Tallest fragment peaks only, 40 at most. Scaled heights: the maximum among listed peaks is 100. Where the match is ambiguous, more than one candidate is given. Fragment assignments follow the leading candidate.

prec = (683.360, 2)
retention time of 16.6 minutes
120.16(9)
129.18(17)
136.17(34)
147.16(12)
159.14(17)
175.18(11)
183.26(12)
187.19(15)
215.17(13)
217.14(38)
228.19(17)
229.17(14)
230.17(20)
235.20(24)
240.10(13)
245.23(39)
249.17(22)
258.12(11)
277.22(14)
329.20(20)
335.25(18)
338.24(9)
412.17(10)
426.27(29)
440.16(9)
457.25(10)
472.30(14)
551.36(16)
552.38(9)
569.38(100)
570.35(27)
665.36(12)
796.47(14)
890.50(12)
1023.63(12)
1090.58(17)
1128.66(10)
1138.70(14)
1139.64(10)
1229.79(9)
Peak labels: y1 +K (147.16) | y3 +ST (335.25) | y4 +H (472.30) | y5 +P (569.38) | y7 +NI (796.47) | y10 +GGL (1023.63) | y11 +D (1138.70) | b3 +GAV (228.19) | b6 +DGG (457.25) | y2-H2O (230.17) | y5-H2O (551.36) | y6-NH3 (665.36) | a12 (1090.58) | b2 or y1-H2O (129.18) | y11 isotope (1139.64)
Top hit: GAVDGGLNIPHSTK 0.99
Modifications: none
Molecular formula: C58H96N18O20
Calculated mass: 1364.7048 Da
Backbone bonds with an ion: 8 of 13
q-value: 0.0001
Neutral mass: 1364.705 Da
Stretches of unproven order: G1-V3, N8-I9, S12-T13

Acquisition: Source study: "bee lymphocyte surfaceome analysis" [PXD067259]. Sample: Apis mellifera. Sample details: material: hemocytes; extract: cell-surface tryptic shaving peptides. Enzymatic digestion was performed using trypsin. Setup: Orbitrap Exploris 240, HCD. Fragment masses are of low resolution, good to about 0.5 m/z.